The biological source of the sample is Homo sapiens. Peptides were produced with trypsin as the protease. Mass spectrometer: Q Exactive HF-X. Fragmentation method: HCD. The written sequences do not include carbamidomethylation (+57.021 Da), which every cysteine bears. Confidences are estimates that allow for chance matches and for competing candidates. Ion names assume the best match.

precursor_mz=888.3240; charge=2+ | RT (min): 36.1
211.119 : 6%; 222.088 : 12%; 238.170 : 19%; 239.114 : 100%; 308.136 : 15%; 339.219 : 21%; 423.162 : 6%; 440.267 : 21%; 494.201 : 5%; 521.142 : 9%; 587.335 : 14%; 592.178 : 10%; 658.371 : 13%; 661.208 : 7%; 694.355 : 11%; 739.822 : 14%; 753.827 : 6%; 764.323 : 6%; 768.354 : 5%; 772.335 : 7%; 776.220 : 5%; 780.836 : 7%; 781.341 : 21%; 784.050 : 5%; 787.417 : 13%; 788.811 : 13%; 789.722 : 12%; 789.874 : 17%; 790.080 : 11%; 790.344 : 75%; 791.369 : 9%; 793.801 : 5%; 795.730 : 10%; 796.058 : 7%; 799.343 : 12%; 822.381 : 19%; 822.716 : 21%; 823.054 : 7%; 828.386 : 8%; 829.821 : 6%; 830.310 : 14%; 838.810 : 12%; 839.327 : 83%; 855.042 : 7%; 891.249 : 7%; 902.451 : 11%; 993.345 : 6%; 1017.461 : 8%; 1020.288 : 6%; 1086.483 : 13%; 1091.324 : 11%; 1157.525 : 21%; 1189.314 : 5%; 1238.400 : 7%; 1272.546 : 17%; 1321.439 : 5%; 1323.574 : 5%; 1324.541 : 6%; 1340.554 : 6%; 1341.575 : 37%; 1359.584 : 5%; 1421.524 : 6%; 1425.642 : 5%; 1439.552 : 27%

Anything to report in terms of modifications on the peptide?
Yes, modified as follows: phosphorylation on S3, phosphorylation on S6 and a SILAC label on K15.

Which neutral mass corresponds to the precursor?
Computed: 1774.633 Da. Method: (m/z − 1.00728) × 2.

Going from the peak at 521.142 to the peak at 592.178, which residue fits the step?
The gap amounts to 71.036; the matching residue is alanine (A) at residue mass 71.037.

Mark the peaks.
[(238.170, "y2 +SK(+4)"), (339.219, "y3 +T"), (440.267, "y4 +T"), (587.335, "y5 +F"), (658.371, "y6 +A"), (787.417, "y7 +E"), (902.451, "y8 +D"), (1017.461, "y9 +D"), (239.114, "b2 +TH"), (521.142, "b4 +S(ph)D"), (592.178, "b5 +A"), (1189.314, "b10"), (1086.483, "y10-98"), (1157.525, "y11-98"), (1272.546, "y12-98"), (1439.552, "y13-98"), (788.811, "y14-98^2"), (308.136, "b3-98"), (423.162, "b4-98"), (494.201, "b5-98"), (776.220, "b7-98"), (891.249, "b8-98"), (1020.288, "b9-98"), (1238.400, "b11-98"), (211.119, "a2"), (839.327, "precursor-98^2")]

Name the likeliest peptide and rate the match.
THS(ph)DAS(ph)DDEAFTTSK(+4)
Certainty: 99%

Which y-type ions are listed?
y2, y3, y4, y5, y6, y7, y8 and y9.